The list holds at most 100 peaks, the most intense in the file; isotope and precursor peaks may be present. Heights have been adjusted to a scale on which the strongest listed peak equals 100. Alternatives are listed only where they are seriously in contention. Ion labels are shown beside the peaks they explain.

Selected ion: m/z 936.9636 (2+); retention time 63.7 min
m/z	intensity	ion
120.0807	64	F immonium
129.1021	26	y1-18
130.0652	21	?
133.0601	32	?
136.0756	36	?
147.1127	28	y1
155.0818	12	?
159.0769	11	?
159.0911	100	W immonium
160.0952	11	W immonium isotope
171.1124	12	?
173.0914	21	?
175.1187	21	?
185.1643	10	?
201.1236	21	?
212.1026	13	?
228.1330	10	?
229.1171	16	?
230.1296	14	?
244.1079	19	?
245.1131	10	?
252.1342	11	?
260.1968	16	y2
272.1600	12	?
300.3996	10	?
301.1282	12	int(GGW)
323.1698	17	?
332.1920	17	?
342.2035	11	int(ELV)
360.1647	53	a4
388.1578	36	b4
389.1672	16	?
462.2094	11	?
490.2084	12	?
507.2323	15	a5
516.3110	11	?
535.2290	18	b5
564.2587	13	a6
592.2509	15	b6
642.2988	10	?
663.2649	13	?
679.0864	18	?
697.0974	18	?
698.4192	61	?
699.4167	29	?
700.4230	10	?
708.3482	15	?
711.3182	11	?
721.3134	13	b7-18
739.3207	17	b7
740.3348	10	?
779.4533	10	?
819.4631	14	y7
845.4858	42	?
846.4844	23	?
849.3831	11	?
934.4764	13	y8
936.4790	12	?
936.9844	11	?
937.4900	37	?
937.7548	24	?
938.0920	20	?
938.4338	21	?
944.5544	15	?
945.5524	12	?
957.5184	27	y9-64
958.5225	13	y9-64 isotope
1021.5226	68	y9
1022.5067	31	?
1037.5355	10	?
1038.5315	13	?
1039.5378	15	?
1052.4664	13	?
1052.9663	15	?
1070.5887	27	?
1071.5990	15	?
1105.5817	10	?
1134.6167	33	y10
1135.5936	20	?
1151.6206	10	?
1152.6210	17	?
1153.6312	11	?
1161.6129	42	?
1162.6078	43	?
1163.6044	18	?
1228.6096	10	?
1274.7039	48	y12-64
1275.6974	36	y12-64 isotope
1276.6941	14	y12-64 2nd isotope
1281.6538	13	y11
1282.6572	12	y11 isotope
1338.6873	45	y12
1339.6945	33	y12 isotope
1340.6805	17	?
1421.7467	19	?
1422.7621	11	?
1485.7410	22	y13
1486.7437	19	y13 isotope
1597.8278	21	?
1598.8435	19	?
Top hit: SGGWFGFISDAM[+15.9949]ELVLK - 99%
Theoretical neutral mass: 1871.9128 Da | Error: -0.1 ppm | Explained intensity: 41% | Bonds covered: 9 of 16 | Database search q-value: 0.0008 | Measured neutral mass: 1871.913 Da | Order not fixed by the main ion series: S1-W4, A11-V15

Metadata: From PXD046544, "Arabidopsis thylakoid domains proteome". The sample was sourced from Arabidopsis thaliana. Recorded for this sample: strain: Col-0; genotype: wild type; material: thylakoid stroma lamellae fraction. The sample was digested using trypsin. The measurements used Q Exactive as the mass spectrometer and HCD for fragmentation.